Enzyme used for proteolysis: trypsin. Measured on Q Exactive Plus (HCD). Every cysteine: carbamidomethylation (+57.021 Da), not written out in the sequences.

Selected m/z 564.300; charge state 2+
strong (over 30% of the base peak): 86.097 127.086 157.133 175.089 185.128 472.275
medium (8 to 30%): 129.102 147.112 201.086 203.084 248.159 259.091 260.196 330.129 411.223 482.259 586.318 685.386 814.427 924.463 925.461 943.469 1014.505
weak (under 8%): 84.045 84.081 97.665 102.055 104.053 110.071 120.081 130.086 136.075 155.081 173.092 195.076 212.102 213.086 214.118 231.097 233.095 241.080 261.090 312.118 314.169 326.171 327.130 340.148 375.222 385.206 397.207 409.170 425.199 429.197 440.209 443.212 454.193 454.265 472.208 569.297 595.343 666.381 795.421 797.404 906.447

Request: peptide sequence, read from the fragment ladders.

The precursor ion at m/z 564.300 carries charge 2+, so its neutral mass is 1126.585 Da.

y ladder from the C-terminus, baseline water + proton = 19.018:
y1 147.112: +128.094 = K
y2 260.196: +113.084 = L/I
y3 375.222: +115.026 = D
y4 472.275: +97.053 = P
y5 586.318: +114.043 = N
y6 685.386: +99.068 = V
y7 814.427: +129.041 = E
y8 943.469: +129.042 = E
y9 1014.505: +71.036 = A
The gap from the last y ion to the whole peptide (MH+) is 113.09, which corresponds to L/I

Reading from the N-terminal end, the b series starts at a proton (1.007):
b2 185.128: +184.121 = a gap consistent with A + L/I
b3 314.169: +129.041 = E
b4 443.212: +129.043 = E

Peptide match IAEEVNPDLK; calc. mass 1126.587 Da. The ladders do not distinguish L from I.

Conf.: secure
Interpreted peaks: 86.097 -> Imm-L/I | 157.133 -> a2 | 185.128 -> b2 | 472.275 -> y4 | 943.469 -> y8 | 1014.505 -> y9 | 260.196 -> y2 | 586.318 -> y5 | 814.427 -> y7 | 685.386 -> y6 | 147.112 -> y1 | 129.102 -> y1-18 | 201.086 -> internal AE | 925.461 -> y8-18 | 330.129 -> internal AEE | 259.091 -> internal EE | 102.055 -> Imm-E | 213.086 -> internal PD | 84.081 -> Imm-K-17 | 214.118 -> internal VN | 130.086 -> y1-17 | 314.169 -> b3 | 326.171 -> internal PDL | 173.092 -> internal AE-28 | 241.080 -> internal EE-18 | 454.265 -> y4-18 | 312.118 -> internal AEE-18 | 443.212 -> b4 | 212.102 -> internal NP | 425.199 -> b4-18 | 231.097 -> internal EE-28 | 797.404 -> y7-17 | 84.045 -> Imm-E-18 | 327.130 -> internal NPD | 429.197 -> internal AEEV | 440.209 -> internal EVNP | 375.222 -> y3